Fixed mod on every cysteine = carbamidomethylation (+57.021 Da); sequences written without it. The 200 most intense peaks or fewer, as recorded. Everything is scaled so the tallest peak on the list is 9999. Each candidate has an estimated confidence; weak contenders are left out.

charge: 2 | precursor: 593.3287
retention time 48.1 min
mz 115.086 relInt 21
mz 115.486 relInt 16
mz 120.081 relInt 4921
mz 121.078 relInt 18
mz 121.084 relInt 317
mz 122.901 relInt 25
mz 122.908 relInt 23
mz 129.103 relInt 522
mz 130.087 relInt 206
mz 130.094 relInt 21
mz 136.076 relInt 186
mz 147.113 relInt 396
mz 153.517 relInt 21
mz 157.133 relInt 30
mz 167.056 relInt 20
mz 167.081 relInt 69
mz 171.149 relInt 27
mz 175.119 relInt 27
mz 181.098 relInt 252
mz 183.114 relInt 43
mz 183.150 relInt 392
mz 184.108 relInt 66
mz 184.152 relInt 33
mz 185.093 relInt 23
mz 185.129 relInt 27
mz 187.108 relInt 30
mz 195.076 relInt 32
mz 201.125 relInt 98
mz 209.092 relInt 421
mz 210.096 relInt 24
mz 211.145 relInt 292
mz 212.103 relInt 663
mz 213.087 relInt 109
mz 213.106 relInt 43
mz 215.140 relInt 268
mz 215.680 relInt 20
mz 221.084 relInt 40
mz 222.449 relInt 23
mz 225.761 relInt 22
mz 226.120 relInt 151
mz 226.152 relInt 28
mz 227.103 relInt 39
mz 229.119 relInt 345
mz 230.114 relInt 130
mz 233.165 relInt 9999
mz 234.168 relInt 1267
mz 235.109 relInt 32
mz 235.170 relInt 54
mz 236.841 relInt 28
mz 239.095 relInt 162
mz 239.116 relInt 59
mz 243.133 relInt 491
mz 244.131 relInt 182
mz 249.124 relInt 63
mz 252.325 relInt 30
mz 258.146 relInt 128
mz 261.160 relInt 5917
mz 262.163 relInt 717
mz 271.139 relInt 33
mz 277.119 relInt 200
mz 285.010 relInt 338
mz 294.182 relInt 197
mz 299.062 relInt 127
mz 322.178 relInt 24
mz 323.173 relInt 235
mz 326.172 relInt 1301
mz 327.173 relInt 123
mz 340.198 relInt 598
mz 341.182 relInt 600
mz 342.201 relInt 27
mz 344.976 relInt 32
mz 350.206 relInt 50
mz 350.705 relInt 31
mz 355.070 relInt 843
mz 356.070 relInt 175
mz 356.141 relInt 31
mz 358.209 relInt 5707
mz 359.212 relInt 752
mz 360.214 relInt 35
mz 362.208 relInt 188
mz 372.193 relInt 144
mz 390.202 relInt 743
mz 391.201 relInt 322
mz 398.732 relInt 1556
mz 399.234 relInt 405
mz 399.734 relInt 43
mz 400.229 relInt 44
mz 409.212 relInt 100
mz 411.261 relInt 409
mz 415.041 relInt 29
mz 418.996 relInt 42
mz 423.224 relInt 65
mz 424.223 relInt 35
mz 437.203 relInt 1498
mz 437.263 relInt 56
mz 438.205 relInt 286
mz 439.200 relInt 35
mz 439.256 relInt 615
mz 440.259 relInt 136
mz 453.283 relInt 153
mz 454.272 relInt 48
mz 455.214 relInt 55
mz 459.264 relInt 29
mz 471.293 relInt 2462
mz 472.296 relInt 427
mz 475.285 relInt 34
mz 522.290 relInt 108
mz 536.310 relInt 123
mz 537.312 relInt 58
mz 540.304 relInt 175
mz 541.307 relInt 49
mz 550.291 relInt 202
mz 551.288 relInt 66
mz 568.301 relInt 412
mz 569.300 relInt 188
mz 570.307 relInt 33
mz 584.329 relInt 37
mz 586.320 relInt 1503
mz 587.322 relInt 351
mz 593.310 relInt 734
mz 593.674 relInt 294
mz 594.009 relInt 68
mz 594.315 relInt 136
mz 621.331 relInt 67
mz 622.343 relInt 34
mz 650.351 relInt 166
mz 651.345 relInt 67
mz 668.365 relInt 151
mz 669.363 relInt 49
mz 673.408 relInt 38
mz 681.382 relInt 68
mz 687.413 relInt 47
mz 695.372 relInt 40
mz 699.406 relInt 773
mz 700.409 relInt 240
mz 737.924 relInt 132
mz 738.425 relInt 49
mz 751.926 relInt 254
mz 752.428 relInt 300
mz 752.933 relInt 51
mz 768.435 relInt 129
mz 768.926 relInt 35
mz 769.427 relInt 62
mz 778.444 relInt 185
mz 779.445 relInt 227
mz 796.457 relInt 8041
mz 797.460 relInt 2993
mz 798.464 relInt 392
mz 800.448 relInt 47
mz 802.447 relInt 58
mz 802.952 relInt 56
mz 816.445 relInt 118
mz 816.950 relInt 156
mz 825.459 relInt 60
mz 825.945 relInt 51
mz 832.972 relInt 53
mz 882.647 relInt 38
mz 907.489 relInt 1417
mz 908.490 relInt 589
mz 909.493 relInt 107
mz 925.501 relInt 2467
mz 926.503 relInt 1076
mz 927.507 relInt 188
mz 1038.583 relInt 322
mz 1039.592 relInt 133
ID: FLEPLDLPNK (99%)
Molecular formula: C56H88N12O16
Calculated monoisotopic mass: 1184.6441 Da
Matched intensity: 84%
Protein's organism: Homo sapiens
Measured neutral mass: 1184.643 Da
Residues the ladder does not order: none
Peak assignments: 120.08 = Imm-F, 121.08 = Imm-F isotope, 129.10 = y1-H2O, 130.09 = y1-NH3, 147.11 = y1, 183.15 = internal PL-CO, 184.11 = internal PN-CO, 184.15 = internal PL-CO isotope, 201.13 = internal LD-CO, 209.09 = internal EP-H2O, 210.10 = internal EP-H2O isotope, 211.15 = internal PL, 212.10 = internal PN, 213.11 = internal PN isotope, 215.14 = internal LE-CO, 227.10 = internal EP, 229.12 = internal LD, 233.17 = a2, 234.17 = a2 isotope, 235.17 = a2 2nd isotope, 243.13 = internal LE, 244.13 = y2-NH3, 261.16 = b2, 262.16 = b2 isotope, 326.17 = internal PLD, 327.17 = internal PLD isotope, 340.20 = y3-H2O, 341.18 = y3-NH3, 342.20 = internal LDL, 350.21 = y6 2+, 350.71 = y6 2+ isotope, 358.21 = y3, 359.21 = y3 isotope, 360.21 = y3 2nd isotope, 362.21 = a3, 372.19 = b3-H2O, 390.20 = b3, 398.73 = y7 2+, 399.23 = y7 2+ isotope, 399.73 = y7 2+ 2nd isotope, 439.26 = internal PLDL, 440.26 = internal PLDL isotope, 453.28 = y4-H2O, 455.21 = internal EPLD, 471.29 = y4, 472.30 = y4 isotope, 536.31 = internal PLDLP, 537.31 = internal PLDLP isotope, 584.33 = parent-H2O 2+, 586.32 = y5, 587.32 = y5 isotope, 650.35 = internal PLDLPN, 699.41 = y6, 700.41 = y6 isotope, 778.44 = y7-H2O, 796.46 = y7, 797.46 = y7 isotope, 798.46 = y7 2nd isotope, 907.49 = b8-H2O, 908.49 = b8-H2O isotope, 909.49 = b8-H2O 2nd isotope, 925.50 = b8, 926.50 = b8 isotope, 927.51 = b8 2nd isotope, 1038.58 = y9, 1039.59 = y9 isotope

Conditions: organism=Homo sapiens. Fragmented by HCD.